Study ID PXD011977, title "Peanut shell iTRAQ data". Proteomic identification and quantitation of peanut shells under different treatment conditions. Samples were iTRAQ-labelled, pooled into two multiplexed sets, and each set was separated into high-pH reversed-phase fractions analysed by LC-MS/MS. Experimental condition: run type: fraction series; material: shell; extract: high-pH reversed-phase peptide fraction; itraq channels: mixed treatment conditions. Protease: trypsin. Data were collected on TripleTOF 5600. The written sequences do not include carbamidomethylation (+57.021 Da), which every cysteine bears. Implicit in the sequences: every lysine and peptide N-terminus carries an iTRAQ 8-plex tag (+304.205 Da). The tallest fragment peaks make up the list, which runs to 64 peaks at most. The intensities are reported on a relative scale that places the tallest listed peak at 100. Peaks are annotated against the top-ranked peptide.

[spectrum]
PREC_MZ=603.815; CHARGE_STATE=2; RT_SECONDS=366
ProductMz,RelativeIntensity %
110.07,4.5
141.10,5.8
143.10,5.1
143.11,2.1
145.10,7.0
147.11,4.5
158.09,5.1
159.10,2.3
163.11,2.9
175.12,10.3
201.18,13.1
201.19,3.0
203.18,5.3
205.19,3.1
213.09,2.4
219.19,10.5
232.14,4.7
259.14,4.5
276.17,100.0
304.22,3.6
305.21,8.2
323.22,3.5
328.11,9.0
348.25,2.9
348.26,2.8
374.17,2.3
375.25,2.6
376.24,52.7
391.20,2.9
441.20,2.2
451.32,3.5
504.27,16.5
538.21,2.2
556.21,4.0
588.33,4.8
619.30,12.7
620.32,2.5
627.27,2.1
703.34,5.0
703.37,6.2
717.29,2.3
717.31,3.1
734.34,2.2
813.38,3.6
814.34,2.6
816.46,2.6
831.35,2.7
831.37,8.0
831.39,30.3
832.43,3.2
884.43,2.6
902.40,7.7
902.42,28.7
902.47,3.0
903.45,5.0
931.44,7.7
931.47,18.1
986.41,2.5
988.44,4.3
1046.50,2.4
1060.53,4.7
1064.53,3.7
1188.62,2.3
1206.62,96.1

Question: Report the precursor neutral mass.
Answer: 1205.615 Da = 2 × (m/z − 1.00728).

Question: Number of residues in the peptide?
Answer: The peptide has 8 residues.

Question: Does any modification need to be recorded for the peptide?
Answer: Negative.

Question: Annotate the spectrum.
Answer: 158.09 = y1-NH3+, 175.12 = y1+, 213.09 = int. PD, 259.14 = y2-NH3+, 276.17 = y2+, 328.11 = int. PDD, 348.26 = a1+, 374.17 = y3-NH3+, 376.24 = b1+, 391.20 = y3+, 504.27 = y4+, 588.33 = b3+, 619.30 = y5+, 703.37 = b4+, 717.31 = y6-NH3+, 734.34 = y6+, 813.38 = y7-H2O+, 816.46 = b5+, 831.39 = y7+, 931.47 = b6+

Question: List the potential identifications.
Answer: APDDLDTR
Probability correct: 0.99

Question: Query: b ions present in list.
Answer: b1, b3, b4, b5 and b6.

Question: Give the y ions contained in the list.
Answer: y1, y2, y3, y4, y5, y6 and y7.